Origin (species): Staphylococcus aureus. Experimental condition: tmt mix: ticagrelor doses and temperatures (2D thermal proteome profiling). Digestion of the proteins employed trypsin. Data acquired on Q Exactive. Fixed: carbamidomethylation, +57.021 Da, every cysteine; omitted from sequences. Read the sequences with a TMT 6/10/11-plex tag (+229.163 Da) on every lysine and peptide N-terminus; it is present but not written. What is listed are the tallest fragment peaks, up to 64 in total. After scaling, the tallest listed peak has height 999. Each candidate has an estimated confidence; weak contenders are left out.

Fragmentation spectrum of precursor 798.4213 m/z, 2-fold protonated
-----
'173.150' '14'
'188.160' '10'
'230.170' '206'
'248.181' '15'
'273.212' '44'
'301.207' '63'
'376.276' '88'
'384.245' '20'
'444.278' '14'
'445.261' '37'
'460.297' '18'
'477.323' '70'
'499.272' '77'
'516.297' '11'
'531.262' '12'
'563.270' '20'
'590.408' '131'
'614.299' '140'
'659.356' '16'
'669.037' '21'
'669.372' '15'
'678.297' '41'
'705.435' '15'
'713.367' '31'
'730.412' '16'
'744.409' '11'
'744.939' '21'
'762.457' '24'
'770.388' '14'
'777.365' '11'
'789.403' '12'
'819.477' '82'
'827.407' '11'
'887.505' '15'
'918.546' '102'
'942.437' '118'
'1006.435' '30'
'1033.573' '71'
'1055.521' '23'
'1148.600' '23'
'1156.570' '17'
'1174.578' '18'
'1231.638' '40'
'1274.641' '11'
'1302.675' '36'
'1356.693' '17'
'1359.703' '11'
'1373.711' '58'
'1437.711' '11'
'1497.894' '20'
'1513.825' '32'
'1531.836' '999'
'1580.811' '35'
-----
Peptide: AM[Oxidation]DDVGGDITK 99%
Modified residues: oxidation on M2
Formula: C61[13C]8H116N14[15N]2O24S
Monoisotopic mass: 1594.8278 Da
Precursor error: +0.1 ppm
Share of listed intensity explained: 51%
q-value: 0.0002
Protein: Aconitate hydratase A (acnA, P63433)
Protein positions: 106-116
Organism: Staphylococcus aureus
Precursor neutral mass: 1594.828 Da
Order not fixed by the main ion series: none
Fragment assignments:
m/z 230.170: whole tag
m/z 614.299: b4-CH4SO
m/z 590.408: y3
m/z 942.437: b8-CH4SO
m/z 918.546: y7
m/z 376.276: y1
m/z 819.477: y6
m/z 499.272: b3-CH4SO
m/z 1033.573: y8
m/z 477.323: y2
m/z 301.207: b1
m/z 273.212: a1
m/z 678.297: b4
m/z 1231.638: y10-CH4SO
m/z 713.367: b5-CH4SO
m/z 1006.435: b8
m/z 762.457: y5
m/z 1055.521: b9-CH4SO
m/z 1148.600: y9
m/z 384.245: b2-CH4SO
m/z 563.270: b3
m/z 460.297: y2-NH3
m/z 1156.570: b10-CH4SO
m/z 705.435: y4
m/z 770.388: b6-CH4SO
m/z 777.365: b5
m/z 827.407: b7-CH4SO